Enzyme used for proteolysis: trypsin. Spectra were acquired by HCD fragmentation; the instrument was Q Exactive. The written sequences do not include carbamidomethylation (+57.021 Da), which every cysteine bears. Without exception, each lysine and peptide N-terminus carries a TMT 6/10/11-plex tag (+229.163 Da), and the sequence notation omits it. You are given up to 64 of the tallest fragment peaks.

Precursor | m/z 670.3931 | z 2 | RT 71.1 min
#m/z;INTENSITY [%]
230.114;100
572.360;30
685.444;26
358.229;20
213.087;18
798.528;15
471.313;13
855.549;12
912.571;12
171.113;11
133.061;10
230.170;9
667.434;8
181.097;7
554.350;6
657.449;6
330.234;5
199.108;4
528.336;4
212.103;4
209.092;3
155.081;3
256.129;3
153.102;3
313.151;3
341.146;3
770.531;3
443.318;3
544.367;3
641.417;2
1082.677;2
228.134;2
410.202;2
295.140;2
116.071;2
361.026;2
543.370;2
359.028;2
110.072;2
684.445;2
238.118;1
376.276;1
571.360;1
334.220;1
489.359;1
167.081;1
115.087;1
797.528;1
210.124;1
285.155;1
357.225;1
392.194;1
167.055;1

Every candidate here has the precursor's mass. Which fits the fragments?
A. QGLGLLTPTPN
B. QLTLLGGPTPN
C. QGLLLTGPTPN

Chosen: B (QLTLLGGPTPN).

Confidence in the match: 0.99
Peak annotations:
ion	m/z
y1	133.061
int(GP)	155.081
int(LG)	171.113
int(PT-H2O)	181.097
int(PT)	199.108
y2-H2O	212.103
y2-NH3	213.087
int(LGG)	228.134
y2	230.114
intact tag	230.170
int(GPT-H2O)	238.118
int(GPT)	256.129
y3-H2O	313.151
a1	330.234
b1	358.229
y4-H2O	410.202
a2	443.318
b2	471.313
a3	544.367
b3-H2O	554.350
b3	572.360
a4	657.449
b4-H2O	667.434
b4	685.444
a5	770.531
b5	798.528
b6	855.549
b7	912.571